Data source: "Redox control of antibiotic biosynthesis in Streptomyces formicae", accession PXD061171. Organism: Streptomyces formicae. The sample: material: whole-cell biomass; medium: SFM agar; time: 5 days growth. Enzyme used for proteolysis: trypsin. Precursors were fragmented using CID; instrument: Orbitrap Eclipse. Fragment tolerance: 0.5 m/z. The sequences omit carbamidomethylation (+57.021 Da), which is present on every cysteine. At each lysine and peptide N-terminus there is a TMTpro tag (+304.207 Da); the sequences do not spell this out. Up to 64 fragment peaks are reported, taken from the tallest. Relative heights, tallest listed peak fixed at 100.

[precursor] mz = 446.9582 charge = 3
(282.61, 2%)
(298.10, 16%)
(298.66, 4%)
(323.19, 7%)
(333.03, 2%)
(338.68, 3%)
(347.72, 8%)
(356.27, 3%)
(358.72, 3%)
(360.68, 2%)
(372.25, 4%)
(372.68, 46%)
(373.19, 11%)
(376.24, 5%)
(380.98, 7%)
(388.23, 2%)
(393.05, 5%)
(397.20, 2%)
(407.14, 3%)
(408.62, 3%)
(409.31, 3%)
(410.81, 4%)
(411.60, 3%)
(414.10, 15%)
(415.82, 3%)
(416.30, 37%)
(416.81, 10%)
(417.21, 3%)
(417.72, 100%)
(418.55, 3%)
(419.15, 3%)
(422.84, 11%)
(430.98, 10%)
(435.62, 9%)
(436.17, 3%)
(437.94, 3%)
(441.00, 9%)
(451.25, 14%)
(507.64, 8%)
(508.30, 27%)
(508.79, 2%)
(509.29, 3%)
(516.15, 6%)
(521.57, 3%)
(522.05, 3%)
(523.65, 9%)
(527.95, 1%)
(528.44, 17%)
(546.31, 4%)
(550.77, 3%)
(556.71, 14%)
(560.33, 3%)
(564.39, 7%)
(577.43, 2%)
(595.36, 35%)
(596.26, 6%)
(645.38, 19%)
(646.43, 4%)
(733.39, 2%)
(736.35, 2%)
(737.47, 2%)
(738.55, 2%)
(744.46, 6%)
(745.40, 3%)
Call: LQVVSGK (confidence 99%)
PTMs: only the fixed ones | Theoretical neutral mass: 1337.8528 Da | Precursor error: -0.0 ppm | Matched intensity: 41% | Bond coverage: 5 of 6 | Order not fixed by the main ion series: L1-Q2
Annotated peaks:
451.25: y1
508.30: y2
595.36: y3
298.10: y3++
347.72: y4++
546.31: b2
645.38: b3
744.46: b4
372.68: b4++
416.30: b5++
441.00: parent-H2O+++
596.26: y3 M+1
646.43: b3 M+1
745.40: b4 M+1